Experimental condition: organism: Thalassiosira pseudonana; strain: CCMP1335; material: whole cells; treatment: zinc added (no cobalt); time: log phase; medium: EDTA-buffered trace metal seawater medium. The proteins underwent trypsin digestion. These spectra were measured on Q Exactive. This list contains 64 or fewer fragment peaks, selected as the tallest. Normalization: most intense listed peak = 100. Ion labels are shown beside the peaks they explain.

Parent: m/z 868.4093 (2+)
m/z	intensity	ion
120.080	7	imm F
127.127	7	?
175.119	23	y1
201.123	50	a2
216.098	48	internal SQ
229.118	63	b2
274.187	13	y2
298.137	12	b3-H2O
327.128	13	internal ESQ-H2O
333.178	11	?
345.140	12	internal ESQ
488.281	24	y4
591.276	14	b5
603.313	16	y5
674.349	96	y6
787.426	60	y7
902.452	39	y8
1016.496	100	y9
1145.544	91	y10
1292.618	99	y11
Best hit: VESQFENDIADDVVR (secure)
Error: -1.2 ppm
Explained intensity: 98%
Bond coverage: 11 of 14
Protein: Acetyl-coa carboxylase (ACC, B5YMF5)
Position in protein: 876-890
Observed mass: 1734.804 Da
Order not fixed by the main ion series: V1-E2, S3-Q4, D12-V13